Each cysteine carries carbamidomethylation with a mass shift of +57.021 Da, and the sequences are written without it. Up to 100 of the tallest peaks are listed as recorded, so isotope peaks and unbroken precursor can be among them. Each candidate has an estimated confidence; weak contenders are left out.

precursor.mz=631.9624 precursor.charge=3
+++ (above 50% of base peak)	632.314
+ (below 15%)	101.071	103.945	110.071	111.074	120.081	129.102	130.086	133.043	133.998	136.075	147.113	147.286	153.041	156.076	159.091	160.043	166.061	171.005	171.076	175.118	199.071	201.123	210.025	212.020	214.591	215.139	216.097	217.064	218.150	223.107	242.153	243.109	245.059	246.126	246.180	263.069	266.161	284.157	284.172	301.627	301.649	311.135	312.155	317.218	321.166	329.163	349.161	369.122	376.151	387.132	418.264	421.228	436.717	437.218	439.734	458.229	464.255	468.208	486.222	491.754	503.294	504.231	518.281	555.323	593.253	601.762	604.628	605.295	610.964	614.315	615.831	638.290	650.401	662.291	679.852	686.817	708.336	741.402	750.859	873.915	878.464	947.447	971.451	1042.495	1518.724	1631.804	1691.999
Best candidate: M[+15.9949]DICETHLHWHTVAK, probability 0.99
Modifications: oxidation on M1; Chemical formula: C82H124N24O24S2; Calculated monoisotopic mass: 1892.8662 Da; Matched intensity: 29%; Cleavages seen: 11 of 14; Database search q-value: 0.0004
Assignments: y1 at 147.11 | y2 at 218.15 | y3 at 317.22 | y4 at 418.26 | y5 at 555.32 | y6 at 741.40 | y7 at 878.46 | y7 2+ at 439.73 | y11 2+ at 679.85 | y12 at 1518.72 | y13 at 1631.80 | y14 2+ at 873.92 | b2 at 263.07 | b3 at 376.15 | y1-H2O at 129.10 | y1-NH3 at 130.09 | y2-NH3 at 201.12 | y12-H2O 2+ at 750.86 | b2-CH4SO at 199.07 | b2-H2O at 245.06 | b3-CH4SO at 312.16 | immonium H at 110.07 | immonium C(cam) at 133.04 | immonium W at 159.09 | immonium H M+1 at 111.07

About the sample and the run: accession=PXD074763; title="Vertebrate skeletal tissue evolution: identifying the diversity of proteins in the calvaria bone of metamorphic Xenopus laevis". This sample is of Xenopus laevis origin. The sample: material: calvaria bone (frontoparietal); time: stage NF60 (metamorphic tadpole). The protein sample was treated with trypsin for digestion. Which instrument? Q Exactive HF-X. Multiply charged fragments may be listed at their singly charged m/z, since the data were charge-deconvoluted.